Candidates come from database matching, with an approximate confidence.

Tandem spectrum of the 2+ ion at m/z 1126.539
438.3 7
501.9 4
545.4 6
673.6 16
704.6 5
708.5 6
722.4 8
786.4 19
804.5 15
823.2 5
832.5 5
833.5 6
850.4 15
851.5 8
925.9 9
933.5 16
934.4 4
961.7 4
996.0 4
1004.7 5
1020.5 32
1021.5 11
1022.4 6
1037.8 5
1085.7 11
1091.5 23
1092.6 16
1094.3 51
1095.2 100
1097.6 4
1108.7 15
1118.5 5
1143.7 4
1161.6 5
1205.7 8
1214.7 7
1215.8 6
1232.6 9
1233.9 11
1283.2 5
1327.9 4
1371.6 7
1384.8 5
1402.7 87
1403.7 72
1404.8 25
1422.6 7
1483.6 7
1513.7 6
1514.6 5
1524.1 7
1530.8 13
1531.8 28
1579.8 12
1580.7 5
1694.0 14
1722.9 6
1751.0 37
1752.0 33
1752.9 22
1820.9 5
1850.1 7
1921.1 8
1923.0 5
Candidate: M(ox)PSAVGYQPTLASEMGALQER (confidence 0.99)
Mods: oxidation on M1
Chemical formula: C95H154N26O33S2
Theoretical neutral mass: 2251.0613 Da
Share of listed intensity explained: 58%
Bond coverage: 14 of 20
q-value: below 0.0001
Observed mass: 2251.063 Da
Fragment ions: {"1402.7": "y13", "1403.7": "y13 isotope", "1751.0": "y16", "1752.0": "y16 isotope", "1020.5": "y9", "1091.5": "y10", "786.4": "y7-H2O", "673.6": "y6", "933.5": "y8", "1092.6": "y10 isotope", "850.4": "b8", "804.5": "y7", "1694.0": "y15", "1530.8": "y14", "1579.8": "b15", "1021.5": "y9 isotope", "925.9": "y17²⁺", "1232.6": "b12", "1921.1": "y18", "722.4": "b7", "851.5": "b8 isotope", "1214.7": "b12-H2O", "1215.8": "b12-H2O isotope", "545.4": "y4", "833.5": "b8-NH3", "832.5": "b8-H2O", "1384.8": "y13-H2O", "1580.7": "b15 isotope", "1004.7": "y19²⁺", "1820.9": "b18", "1161.6": "b11", "934.4": "y8 isotope", "1143.7": "b11-H2O"}

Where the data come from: Digest: trypsin. Fragment masses are of low resolution, good to about 0.5 m/z.